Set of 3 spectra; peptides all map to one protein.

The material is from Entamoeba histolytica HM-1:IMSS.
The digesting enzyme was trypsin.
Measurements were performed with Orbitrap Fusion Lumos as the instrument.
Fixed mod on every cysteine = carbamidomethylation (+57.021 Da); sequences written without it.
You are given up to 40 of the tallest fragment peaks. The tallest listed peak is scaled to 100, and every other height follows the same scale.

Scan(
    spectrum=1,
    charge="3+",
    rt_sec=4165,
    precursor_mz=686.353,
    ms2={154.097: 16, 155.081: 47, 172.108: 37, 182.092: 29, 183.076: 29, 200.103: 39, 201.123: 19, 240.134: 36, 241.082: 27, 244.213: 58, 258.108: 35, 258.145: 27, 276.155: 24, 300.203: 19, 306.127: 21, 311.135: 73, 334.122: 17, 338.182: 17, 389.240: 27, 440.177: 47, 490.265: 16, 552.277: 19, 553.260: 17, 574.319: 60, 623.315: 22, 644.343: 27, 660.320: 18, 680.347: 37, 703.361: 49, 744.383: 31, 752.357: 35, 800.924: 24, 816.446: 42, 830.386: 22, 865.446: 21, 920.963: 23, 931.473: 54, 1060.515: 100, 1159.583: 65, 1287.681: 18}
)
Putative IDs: {"QAQELAEKVEDLEGQLEK": "confident, 99%"}
Peak assignments: 172.108 [a2+] | 182.092 [b2-H2O+] | 183.076 [b2-NH3+] | 200.103 [b2+] | 258.108 [internal QE] | 258.145 [y2-H2O+] | 276.155 [y2+] | 311.135 [b3-NH3+] | 389.240 [y3+] | 440.177 [b4-NH3+] | 490.265 [b9-H2O++] | 552.277 [b5-H2O+] | 553.260 [b5-NH3+] | 574.319 [y5+] | 623.315 [b6-H2O+] | 644.343 [y11++] | 680.347 [parent-H2O+++] | 703.361 [y6+] | 744.383 [y13++] | 752.357 [b7-H2O+] | 800.924 [y14++] | 816.446 [y7+] | 865.446 [y15++] | 920.963 [y16-NH3++] | 931.473 [y8+] | 1060.515 [y9+] | 1159.583 [y10+] | 1287.681 [y11+]

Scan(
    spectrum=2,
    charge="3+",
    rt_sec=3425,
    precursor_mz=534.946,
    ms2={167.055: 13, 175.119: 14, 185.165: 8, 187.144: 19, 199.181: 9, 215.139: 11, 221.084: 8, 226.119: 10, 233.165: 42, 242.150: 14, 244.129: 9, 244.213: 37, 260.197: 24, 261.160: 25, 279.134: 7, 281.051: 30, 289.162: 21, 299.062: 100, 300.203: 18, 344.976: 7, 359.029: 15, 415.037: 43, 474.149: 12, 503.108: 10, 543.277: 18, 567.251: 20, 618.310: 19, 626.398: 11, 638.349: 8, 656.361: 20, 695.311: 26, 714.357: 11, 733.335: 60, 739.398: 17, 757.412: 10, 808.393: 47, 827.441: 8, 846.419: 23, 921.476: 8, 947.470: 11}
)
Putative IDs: {"DKIEGLTLDNEDLK": "confident, 99%"}
Peak assignments: 226.119 [b2-H2O+] | 244.129 [b2+] | 260.197 [y2+] | 474.149 [internal DNED] | 543.277 [b5+] | 618.310 [y5+] | 638.349 [b6-H2O+] | 656.361 [b6+] | 733.335 [y6+] | 739.398 [b7-H2O+] | 757.412 [b7+] | 846.419 [y7+] | 947.470 [y8+]

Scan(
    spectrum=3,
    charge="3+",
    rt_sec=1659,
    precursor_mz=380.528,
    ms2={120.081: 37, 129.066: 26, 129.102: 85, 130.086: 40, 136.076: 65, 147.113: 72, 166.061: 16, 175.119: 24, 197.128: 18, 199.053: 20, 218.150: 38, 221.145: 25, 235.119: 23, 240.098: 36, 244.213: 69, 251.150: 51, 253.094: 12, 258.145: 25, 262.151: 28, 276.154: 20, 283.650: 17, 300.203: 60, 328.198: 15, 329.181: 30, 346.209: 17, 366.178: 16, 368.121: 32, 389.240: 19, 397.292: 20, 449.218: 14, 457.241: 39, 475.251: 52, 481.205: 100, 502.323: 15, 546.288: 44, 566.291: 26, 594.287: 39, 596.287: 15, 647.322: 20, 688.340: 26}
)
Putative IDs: {"LHDDLAEQAK": "confident, 99%"}
Peak assignments: 129.102 [y1-H2O+] | 130.086 [y1-NH3+] | 147.113 [y1+] | 218.150 [y2+] | 251.150 [b2+] | 253.094 [internal HD] | 328.198 [y3-H2O+] | 329.181 [y3-NH3+] | 346.209 [y3+] | 366.178 [b3+] | 368.121 [internal HDD] | 457.241 [y4-H2O+] | 475.251 [y4+] | 481.205 [b4+] | 546.288 [y5+] | 566.291 [a5+] | 594.287 [b5+]

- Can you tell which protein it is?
  Myosin heavy chain (EHI_140720, C4M3P4).

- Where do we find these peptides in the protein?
  LHDDLAEQAK (369-378), DKIEGLTLDNEDLK (595-608), QAQELAEKVEDLEGQLEK (1221-1238).

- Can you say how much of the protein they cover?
  A total of 42 of 1312 residues (3%).